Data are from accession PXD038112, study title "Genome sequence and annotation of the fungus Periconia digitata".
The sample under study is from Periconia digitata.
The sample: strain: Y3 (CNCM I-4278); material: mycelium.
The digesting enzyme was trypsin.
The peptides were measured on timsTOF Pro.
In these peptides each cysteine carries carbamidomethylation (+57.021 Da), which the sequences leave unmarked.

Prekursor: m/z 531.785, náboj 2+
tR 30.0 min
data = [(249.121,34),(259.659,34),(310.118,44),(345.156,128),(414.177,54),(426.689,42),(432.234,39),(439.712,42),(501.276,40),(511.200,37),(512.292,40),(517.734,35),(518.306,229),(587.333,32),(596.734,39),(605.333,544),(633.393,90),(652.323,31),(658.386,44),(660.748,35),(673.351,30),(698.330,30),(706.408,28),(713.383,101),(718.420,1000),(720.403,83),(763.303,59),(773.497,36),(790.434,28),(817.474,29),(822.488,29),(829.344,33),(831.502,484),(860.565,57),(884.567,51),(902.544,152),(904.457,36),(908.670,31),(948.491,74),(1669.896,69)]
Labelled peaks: y4^2+ (259.659), b3 (345.156), y4-17 (501.276), y4 (518.306), y5-18 (587.333), y5 (605.333), y6 (718.420), y7 (831.502), y8 (902.544)
Rank 1: CAILSPVFR
Reliability: secure
Theoretical neutral mass: 1061.5692 Da; Backbone bonds with an ion: 5 of 8; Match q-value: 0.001; Neutral mass: 1061.555 Da; Specificity: one end was not made by the enzyme; Order taken from the database: P6-R9